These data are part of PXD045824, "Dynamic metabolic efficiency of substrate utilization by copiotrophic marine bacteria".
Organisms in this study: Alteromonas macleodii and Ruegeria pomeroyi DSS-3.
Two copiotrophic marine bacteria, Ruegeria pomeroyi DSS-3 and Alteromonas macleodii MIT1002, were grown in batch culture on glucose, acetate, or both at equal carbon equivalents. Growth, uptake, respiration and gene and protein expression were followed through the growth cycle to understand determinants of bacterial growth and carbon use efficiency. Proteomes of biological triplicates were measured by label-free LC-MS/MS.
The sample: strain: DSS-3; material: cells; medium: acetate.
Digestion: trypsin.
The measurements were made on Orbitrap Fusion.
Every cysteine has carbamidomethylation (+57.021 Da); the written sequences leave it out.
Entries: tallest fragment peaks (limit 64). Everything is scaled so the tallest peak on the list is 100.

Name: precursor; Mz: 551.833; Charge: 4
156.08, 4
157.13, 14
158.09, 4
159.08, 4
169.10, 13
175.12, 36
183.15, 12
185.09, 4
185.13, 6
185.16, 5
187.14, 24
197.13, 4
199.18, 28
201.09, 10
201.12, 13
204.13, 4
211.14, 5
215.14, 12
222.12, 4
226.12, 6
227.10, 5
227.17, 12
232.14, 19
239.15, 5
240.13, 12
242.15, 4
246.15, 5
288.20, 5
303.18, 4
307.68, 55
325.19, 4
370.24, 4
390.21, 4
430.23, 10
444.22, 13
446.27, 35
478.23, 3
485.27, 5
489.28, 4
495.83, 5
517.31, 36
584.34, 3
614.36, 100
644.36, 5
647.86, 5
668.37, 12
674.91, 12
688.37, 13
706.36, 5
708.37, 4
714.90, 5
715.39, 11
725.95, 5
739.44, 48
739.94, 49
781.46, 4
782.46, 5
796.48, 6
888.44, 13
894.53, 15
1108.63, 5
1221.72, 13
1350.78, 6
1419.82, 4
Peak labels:
internal-IA-CO: 157.13
y1-NH3: 158.09
internal-AS: 159.08
internal-PA: 169.10
y1: 175.12
internal-PI-CO: 183.15
internal-IA: 185.13
internal-LT-CO: 187.14
internal-LT-H2O: 197.13
internal-LL-CO: 199.18
internal-AE: 201.09
internal-SL: 201.12
internal-PI: 211.14
internal-LT: 215.14
internal-LL: 227.17
b2-H2O: 239.15
b2-NH3: 240.13
internal-QL: 242.15
y2: 246.15
y6++: 307.68
b3: 370.24
y4: 446.27
b4: 485.27
y5: 517.31
b5: 584.34
y6: 614.36
b12++: 674.91
b13++: 739.44
b13++ iso1: 739.94
b8-NH3: 894.53
Suggested sequence: KQLDVLLTRPIAEIPASLAR
Certainty: 0.99
Mods: none; Theoretical neutral mass: 2203.3052 Da; Backbone bonds with an ion: 10 of 19